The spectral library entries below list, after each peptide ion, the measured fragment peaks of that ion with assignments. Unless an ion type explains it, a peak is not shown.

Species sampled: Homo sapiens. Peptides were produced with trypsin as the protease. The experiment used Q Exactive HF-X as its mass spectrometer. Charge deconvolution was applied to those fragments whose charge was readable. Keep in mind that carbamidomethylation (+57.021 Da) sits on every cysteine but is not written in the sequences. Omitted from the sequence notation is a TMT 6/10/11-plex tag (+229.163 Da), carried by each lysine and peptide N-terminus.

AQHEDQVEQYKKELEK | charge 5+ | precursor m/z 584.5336
101.071	9	immonium Q
102.055	13	immonium E
110.071	100	immonium H
136.076	4	immonium Y
229.119	2	internal VE
230.170	60	whole tag
239.114	1	internal HE-CO
244.093	10	internal DQ
249.098	3	internal HE-H2O
267.109	2	internal HE
273.212	10	a1
301.207	35	b1
355.125	3	internal EDQ-H2O
364.125	1	internal HED-H2O
373.135	2	internal EDQ
376.276	17	y1
382.136	2	internal HED
401.271	16	a2
429.266	79	b2
487.308	2	y2-H2O
505.318	8	y2
538.331	43	a3
549.299	4	b3-NH3
566.325	31	b3
618.403	6	y3
667.372	6	a4
695.368	15	b4
729.435	2	y4-H2O
747.446	5	y4
792.383	4	b5-H2O
810.395	33	b5
910.460	3	a6
920.436	2	b6-H2O
938.453	9	b6
1104.704	4	y5
1625.024	2	y7
1882.129	5	y9
1981.194	2	y10
2092.231	3	y11-NH3
Estimated confidence: confident, 99%

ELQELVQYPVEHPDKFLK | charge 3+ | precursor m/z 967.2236
101.071	4	immonium Q
110.071	19	immonium H
120.081	2	immonium F
136.076	11	immonium Y
169.134	5	internal PV-CO
197.129	5	internal PV
228.134	4	internal VQ
230.170	37	whole tag
235.119	2	internal HP
242.150	2	internal LQ
258.108	2	internal QE
264.134	2	internal QY-CO
267.109	2	internal EH
292.129	2	internal QY
326.171	7	internal PVE
331.218	7	a1
341.218	2	internal LVQ
359.213	19	b1
360.192	2	internal YPV
371.193	3	internal LQE
376.276	19	y1
444.302	3	a2
463.229	4	internal PVEH
472.297	15	b2
489.233	2	internal YPVE
489.360	5	y2
572.362	2	a3
600.356	15	b3
636.429	6	y3
701.402	5	a4
717.414	2	internal PDKF
729.399	44	b4
814.490	4	a5
830.496	3	internal PDKFL
842.483	52	b5
913.559	3	a6
941.552	45	b6
971.555	2	y12-NH3++
993.687	42	y4
1041.616	4	a7
1069.610	41	b7
1091.687	2	y5-NH3
1108.713	7	y5
1204.676	3	a8
1205.767	96	y6
1232.673	26	b8
1324.818	4	y7-H2O
1342.826	32	y7
1428.792	2	b10
1453.861	2	y8-H2O
1471.870	10	y8
1557.833	4	b11
1667.991	47	y10
1694.893	2	b12
1831.054	13	y11
1906.976	2	b14
2058.179	2	y13
2171.266	4	y14
2899.662	100	p
Estimated confidence: confident, 99%

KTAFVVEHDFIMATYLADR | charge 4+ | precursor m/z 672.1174
102.055	5	immonium E
104.053	4	immonium M
110.071	43	immonium H
112.087	2	immonium R-NH3
120.081	22	immonium F
136.076	11	immonium Y
158.093	4	y1-NH3
175.119	22	y1
230.171	23	whole tag
249.161	2	internal YL-CO
253.095	10	internal HD
267.109	2	internal EH
277.155	2	internal YL
382.137	2	internal EHD
449.242	2	internal ATYL
474.267	3	y4
637.332	3	y5
738.380	6	y6
809.416	9	y7
878.589	4	a4
906.583	15	b4
940.458	16	y8
977.658	4	a5
1005.654	34	b5
1053.541	6	y9
1104.722	25	b6
1200.610	4	y10
1233.765	53	b7
1342.828	2	a8
1370.823	15	b8
1457.856	2	a9
1467.839	4	b9-H2O
1485.851	100	b9
1604.925	12	a10
1632.921	9	b10
Estimated confidence: confident, 99%

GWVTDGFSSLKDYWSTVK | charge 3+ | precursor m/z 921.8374
120.081	2	immonium F
136.076	2	immonium Y
159.092	2	immonium W
230.170	24	whole tag
259.196	2	a1
287.191	7	b1
376.275	15	y1
445.276	6	a2
473.271	12	b2
475.345	5	y2
544.345	3	a3
572.340	9	b3
576.393	4	y3
663.424	10	y4
673.386	3	b4
788.415	20	b5
845.437	3	b6
849.504	7	y5
992.504	2	b7
1012.567	10	y6
1079.540	3	b8
1127.594	6	y7
1148.556	1	b9-H2O
1166.570	2	b9
1484.852	5	y8
1597.939	2	y9
1608.916	1	a11
1636.911	4	b11
1684.969	2	y10
1751.938	25	b12
1772.000	4	y11
1887.007	3	a13
1915.002	6	b13
1976.091	16	y13
2073.088	5	a14
2091.114	2	y14
2101.082	4	b14
2170.098	2	b15-H2O
2188.114	3	b15
2192.166	7	y15
2271.150	3	b16-H2O
2289.162	2	b16
2291.231	3	y16
2388.230	2	b17
2477.308	1	y17
2763.499	100	p
Estimated confidence: confident, 99%